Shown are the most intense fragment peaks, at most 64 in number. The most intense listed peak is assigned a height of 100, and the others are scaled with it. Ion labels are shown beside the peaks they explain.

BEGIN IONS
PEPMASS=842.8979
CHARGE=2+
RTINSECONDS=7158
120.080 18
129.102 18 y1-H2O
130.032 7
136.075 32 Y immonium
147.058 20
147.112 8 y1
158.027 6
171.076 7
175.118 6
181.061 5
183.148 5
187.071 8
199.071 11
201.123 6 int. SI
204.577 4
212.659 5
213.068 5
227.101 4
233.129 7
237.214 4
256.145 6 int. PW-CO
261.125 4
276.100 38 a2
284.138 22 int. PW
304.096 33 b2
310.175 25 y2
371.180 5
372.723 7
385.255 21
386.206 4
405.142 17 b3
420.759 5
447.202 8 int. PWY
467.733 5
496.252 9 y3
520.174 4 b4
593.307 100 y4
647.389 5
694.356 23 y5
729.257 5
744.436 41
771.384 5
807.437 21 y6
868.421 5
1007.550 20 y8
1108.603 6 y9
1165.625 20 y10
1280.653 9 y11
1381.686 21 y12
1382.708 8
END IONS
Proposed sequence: C(cam)E(me)TDGTSILTPWYK, 90%
Modified residues: carbamidomethylation on C1 and methylation on E2 | Theoretical neutral mass: 1683.7814 Da | Precursor mass error: -0.1 ppm | Explained intensity: 65% | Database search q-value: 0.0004 | Protein: Nuclear cap-binding protein subunit 1 (Ncbp1, Q3UYV9) | Location: 728-741 | Neutral mass: 1683.781 Da

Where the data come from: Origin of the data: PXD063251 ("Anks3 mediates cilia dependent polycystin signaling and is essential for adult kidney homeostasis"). This sample is of Mus musculus origin. Sample conditions: strain: Pkd1 flox/flox; Pax8rtTA; TetOCre; material: primary kidney cell culture; extract: anti-Anks3 immunoprecipitate, 75 kDa gel band. Digested with trypsin. Spectrometer: Q Exactive Plus.